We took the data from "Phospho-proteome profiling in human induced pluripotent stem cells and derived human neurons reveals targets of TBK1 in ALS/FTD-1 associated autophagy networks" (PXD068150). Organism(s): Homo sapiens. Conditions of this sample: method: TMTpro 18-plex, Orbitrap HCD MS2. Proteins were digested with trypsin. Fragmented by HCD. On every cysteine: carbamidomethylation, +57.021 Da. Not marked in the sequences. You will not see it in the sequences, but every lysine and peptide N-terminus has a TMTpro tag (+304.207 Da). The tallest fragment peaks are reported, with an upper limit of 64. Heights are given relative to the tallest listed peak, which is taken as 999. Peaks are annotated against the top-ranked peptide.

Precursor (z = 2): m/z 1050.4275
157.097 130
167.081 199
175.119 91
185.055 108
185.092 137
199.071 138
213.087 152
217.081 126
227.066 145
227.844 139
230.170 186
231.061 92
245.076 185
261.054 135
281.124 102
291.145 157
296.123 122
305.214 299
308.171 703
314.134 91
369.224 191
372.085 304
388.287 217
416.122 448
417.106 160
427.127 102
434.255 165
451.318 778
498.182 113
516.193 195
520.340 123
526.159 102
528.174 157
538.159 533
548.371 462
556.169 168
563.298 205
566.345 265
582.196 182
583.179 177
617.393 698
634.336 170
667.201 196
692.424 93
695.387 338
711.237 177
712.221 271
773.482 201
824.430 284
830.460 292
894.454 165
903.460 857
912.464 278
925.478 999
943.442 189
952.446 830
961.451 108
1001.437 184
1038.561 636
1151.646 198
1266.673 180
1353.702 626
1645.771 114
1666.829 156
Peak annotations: y1 +K (451.318), y2 +P (548.371), y4 +GS (692.424), b1 +E (434.255), b2 +E (563.298), b3 +A (634.336), y3-18 (617.393), parent-98^2 (1001.437), tag ion (305.214)
Possible sequences:
- EEAS[Phospho]S[Phospho]GSES[Phospho]GSPK | long shot, 25%
- EEAS[Phospho]SGS[Phospho]ES[Phospho]GSPK | long shot, 25%
- EEAS[Phospho]SGSES[Phospho]GS[Phospho]PK | long shot, 10%
- EEAS[Phospho]S[Phospho]GS[Phospho]ESGSPK | long shot, 10%
The site of the modification is ambiguous.
Neutral mass: 2098.840 Da